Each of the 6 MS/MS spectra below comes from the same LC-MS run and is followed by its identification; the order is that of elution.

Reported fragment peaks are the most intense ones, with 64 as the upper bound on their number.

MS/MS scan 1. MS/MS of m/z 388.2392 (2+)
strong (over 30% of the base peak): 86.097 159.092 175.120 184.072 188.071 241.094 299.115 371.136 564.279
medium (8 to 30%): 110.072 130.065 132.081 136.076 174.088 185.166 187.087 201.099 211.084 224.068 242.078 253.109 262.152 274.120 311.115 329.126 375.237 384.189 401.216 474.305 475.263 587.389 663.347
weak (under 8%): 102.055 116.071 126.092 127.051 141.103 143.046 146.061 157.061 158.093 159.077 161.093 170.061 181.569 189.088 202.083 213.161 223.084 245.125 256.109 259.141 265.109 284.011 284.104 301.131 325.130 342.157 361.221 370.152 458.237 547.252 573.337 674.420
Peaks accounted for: 175.120 [y1]; 375.237 [y3]; 474.305 [y4]; 587.389 [y5]; 674.420 [y6]; 189.088 [b2]; 158.093 [y1-NH3]; 259.141 [y2-NH3]; 161.093 [a2]; 86.097 [Imm-L/I]
Proposed peptide: TSLVVTR
Certainty: fairly high
Runners-up: none
Modified residues: none
Bonds covered: 5 of 6
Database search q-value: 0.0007
Neutral mass: 774.464 Da
Order taken from the database: V5-T6

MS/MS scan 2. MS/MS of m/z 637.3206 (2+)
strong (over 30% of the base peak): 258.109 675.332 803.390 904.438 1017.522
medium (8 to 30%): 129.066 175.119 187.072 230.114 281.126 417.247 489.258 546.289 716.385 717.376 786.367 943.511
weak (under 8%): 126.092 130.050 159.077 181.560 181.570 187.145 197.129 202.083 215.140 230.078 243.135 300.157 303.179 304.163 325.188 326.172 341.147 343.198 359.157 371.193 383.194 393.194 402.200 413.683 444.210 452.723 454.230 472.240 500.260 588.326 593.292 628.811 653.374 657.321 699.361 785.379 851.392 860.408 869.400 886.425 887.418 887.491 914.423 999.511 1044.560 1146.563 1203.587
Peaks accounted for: 175.119 [y1]; 303.179 [y2]; 489.258 [y3]; 588.326 [y4]; 716.385 [y5]; 943.511 [y7]; 1044.560 [y8]; 230.078 [b2]; 785.379 [b7]; 393.194 [b7++]; 699.361 [y5-NH3]; 202.083 [a2]; 628.811 [precursor-NH3++]; 126.092 [Imm-K(ac)-NH3]
Proposed peptide: NDTGK[Acetyl]QVWQR
Certainty: fairly high
Runners-up: none
Modified residues: acetylation on K5
Bonds covered: 7 of 9
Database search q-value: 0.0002
Neutral mass: 1272.627 Da
Order taken from the database: N1-D2, G4-K5

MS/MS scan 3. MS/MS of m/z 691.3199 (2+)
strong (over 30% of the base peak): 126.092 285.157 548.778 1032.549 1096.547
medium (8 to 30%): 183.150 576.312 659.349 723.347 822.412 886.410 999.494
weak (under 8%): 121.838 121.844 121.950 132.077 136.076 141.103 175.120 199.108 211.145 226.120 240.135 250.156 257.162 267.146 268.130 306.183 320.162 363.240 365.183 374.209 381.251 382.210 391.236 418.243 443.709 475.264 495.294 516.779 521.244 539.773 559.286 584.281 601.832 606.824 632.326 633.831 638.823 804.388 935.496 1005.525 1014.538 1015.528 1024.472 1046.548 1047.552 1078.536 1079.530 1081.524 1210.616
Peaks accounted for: 175.120 [y1]; 804.388 [y7]; 1024.472 [y9]; 365.183 [y6-H2O++]; 136.076 [Imm-Y]
Proposed peptide: EDIGYGTVENER
Certainty: fairly high
Runners-up: none
Modified residues: none
Bonds covered: 3 of 11
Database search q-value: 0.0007
Neutral mass: 1380.625 Da
Order taken from the database: E1-I3, G4-Y5, G6-E11

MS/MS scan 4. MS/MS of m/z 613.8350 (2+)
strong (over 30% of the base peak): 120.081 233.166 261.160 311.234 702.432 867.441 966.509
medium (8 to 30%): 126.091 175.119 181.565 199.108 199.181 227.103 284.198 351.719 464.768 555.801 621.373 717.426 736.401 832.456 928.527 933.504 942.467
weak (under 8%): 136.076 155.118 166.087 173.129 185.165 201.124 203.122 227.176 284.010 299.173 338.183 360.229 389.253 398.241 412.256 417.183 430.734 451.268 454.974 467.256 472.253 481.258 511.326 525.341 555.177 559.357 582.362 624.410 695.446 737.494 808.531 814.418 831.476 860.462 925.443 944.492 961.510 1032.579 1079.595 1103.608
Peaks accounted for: 175.119 [y1]; 338.183 [y2]; 451.268 [y3]; 621.373 [y4]; 736.401 [y5]; 867.441 [y6]; 966.509 [y7]; 1079.595 [y8]; 261.160 [b2]; 360.229 [b3]; 233.166 [a2]; 284.198 [int K[Acetyl]L]; 417.183 [int MDK[Acetyl]]; 120.081 [Imm-F]; 126.091 [Imm-K(ac)-NH3]; 136.076 [Imm-Y]
Proposed peptide: FIVMDK[Acetyl]LYR
Certainty: high
Runners-up: none
Modified residues: acetylation on K6
Bonds covered: 8 of 8
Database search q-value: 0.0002
Neutral mass: 1225.655 Da
Order taken from the database: none

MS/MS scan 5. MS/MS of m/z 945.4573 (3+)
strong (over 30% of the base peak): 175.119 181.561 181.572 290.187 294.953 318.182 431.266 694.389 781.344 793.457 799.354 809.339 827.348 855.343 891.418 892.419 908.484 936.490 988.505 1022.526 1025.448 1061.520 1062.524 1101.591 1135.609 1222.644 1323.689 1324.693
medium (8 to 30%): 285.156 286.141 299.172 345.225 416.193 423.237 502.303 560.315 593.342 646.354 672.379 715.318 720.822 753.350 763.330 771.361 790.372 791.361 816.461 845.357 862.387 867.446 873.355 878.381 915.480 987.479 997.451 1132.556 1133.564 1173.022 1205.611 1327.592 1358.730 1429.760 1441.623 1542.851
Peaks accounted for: 175.119 [y1]; 423.237 [y3]; 593.342 [y4]; 694.389 [y5]; 793.457 [y6]; 908.484 [y7]; 1022.526 [y8]; 1135.609 [y9]; 1222.644 [y10]; 1323.689 [y11]; 715.318 [b7]; 862.387 [b8]; 1025.448 [b9]; 720.822 [b13++]; 1205.611 [y10-NH3]; 845.357 [b8-NH3]; 997.451 [a9]; 416.193 [int PGFN]; 1324.693 [y11 isotope]
Proposed peptide: FSGGQTHFYPGFNATSLNDVTK[Acetyl]FTR
Certainty: high
Runners-up: none
Modified residues: acetylation on K22
Bonds covered: 14 of 24
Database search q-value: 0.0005
Neutral mass: 2833.350 Da
Order taken from the database: F1-H7, P10-N13, F23-T24

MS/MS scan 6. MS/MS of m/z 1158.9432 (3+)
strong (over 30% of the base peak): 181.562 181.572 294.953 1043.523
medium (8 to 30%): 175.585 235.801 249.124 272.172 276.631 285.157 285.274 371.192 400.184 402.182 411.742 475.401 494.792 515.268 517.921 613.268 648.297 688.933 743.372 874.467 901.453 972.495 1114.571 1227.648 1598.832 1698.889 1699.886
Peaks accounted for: 272.172 [y2]; 901.453 [y7]; 972.495 [y8]; 1043.523 [y9]; 1114.571 [y10]; 1227.648 [y11]; 1698.889 [y16]; 249.124 [b2]; 648.297 [b5]; 874.467 [b7]; 515.268 [b4-H2O]; 743.372 [b6-H2O]; 371.192 [int GDVV]; 400.184 [int NK[Acetyl]D]; 402.182 [int IC[Carbamidomethyl]Q]; 1699.886 [y16 isotope]
Proposed peptide: FTNK[Acetyl]DIIC[Carbamidomethyl]QIISSTITGDVVLAAAYSHELPR
Certainty: fairly high
Runners-up: none
Modified residues: acetylation on K4 and carbamidomethylation on C8
Bonds covered: 10 of 30
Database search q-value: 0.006
Neutral mass: 3473.808 Da
Order taken from the database: F1-T2, N3-D5, C8-I15, T16-V20, Y25-L29, P30-R31

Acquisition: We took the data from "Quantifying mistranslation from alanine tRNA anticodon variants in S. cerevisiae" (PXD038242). The sample was sourced from Saccharomyces cerevisiae. The study measures how much alanine is wrongly incorporated into yeast proteins when cells express one of 57 alanine tRNAs with altered anticodons. Each strain carries a single-copy plasmid with one tRNA variant under doxycycline induction, and the proteome is analysed by LC-MS/MS to detect substitutions of the codon-specified amino acid by alanine. Conditions of this sample: material: cells; medium: medium lacking leucine and uracil. Cleaved with trypsin. Fragment spectra were generated by HCD and measured on Orbitrap Eclipse.